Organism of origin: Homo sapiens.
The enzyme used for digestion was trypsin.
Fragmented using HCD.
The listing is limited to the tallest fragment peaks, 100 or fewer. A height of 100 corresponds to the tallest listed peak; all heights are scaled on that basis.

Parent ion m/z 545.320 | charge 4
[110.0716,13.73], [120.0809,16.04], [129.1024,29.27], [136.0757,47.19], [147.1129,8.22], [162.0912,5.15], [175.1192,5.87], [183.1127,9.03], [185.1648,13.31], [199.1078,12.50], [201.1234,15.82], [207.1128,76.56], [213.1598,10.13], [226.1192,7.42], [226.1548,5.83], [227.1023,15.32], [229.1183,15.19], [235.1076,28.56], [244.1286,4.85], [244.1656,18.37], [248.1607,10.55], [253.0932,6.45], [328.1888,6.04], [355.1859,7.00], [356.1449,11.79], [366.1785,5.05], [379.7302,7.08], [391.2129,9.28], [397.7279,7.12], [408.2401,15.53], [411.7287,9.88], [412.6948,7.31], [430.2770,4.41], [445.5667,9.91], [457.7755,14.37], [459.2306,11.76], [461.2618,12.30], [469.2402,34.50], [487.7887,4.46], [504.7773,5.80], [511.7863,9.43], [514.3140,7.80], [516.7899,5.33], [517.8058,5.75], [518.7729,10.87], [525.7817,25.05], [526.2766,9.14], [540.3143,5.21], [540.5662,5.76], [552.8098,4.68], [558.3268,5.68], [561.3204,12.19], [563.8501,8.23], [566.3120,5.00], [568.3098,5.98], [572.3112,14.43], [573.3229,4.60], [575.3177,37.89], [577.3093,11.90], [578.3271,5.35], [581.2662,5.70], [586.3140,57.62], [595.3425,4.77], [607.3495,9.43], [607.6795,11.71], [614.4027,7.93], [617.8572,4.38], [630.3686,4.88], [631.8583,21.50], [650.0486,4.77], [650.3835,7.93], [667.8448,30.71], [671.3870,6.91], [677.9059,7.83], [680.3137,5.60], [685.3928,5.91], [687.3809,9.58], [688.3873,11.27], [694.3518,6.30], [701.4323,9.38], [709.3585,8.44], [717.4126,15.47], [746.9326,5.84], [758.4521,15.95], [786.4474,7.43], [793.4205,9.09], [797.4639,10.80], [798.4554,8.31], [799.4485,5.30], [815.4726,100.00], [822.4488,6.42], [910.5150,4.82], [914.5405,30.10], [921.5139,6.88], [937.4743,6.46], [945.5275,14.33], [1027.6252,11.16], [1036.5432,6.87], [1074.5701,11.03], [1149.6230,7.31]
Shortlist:
  MDKAKIHDIVLVGGSTRIPK (prob. 90%)
Modified residues: none
Formula: C96H168N28O27S
From protein: Heat shock 70 kDa protein 1-like (HSPA1L, P34931)
Location: 328-347
Residues whose order the peaks leave open: M1-I6, D8-I9, T16-I18
Peak assignments:
y1: 147.11
y2: 244.17
y5: 614.40
y6: 701.43
y7: 758.45
y7++: 379.73
y8: 815.47
y8++: 408.24
y9: 914.54
y9++: 457.78
y10: 1027.63
y10++: 514.31
y11++: 563.85
y13++: 677.91
b6: 687.38
y1-H2O: 129.10
y2-H2O: 226.15
y8-H2O: 797.46
int DIV: 328.19
int IHD: 366.18
immonium H: 110.07